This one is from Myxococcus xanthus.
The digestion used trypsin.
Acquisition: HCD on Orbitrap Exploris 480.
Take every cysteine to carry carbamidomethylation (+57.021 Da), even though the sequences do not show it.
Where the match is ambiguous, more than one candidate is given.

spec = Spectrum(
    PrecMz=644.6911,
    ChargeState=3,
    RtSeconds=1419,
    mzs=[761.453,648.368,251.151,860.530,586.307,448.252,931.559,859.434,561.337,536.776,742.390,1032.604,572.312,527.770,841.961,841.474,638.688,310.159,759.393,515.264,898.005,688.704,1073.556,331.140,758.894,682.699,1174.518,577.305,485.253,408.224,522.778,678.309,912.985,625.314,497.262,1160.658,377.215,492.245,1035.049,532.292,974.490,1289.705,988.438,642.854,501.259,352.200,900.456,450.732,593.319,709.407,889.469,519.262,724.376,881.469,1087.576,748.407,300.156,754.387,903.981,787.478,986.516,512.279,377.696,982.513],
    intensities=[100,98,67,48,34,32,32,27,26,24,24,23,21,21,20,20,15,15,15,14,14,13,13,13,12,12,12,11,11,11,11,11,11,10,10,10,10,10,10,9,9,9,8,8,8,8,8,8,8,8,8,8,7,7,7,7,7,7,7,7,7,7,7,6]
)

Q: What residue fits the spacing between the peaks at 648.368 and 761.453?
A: Between the peaks lies a gap of 113.085, matching leucine or isoleucine (L/I), for which the residue mass is 113.084.

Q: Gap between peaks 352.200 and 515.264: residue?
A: That is a gap of 163.064, so it matches tyrosine (Y) (residue mass 163.063).

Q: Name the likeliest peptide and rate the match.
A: HLTYKEQTAVLSIATTR (99%)

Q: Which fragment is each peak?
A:
- y7, 761.453
- y6, 648.368
- b2, 251.151
- y8, 860.530
- b10²⁺, 586.307
- y4, 448.252
- y9, 931.559
- y5, 561.337
- b9²⁺, 536.776
- y10, 1032.604
- b9-H2O²⁺, 527.770
- y15²⁺, 841.474
- parent-H2O³⁺, 638.688
- b4, 515.264
- y16²⁺, 898.005
- b10-H2O²⁺, 577.305
- y11, 1160.658
- y3, 377.215
- b8-H2O²⁺, 492.245
- y12, 1289.705
- b11²⁺, 642.854
- b8²⁺, 501.259
- b3, 352.200
- b7, 900.456
- b7²⁺, 450.732
- y13²⁺, 709.407
- b6-H2O, 754.387
- b6-H2O²⁺, 377.696

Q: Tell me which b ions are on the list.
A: b2, b3, b4, b7, b8, b9, b10 and b11.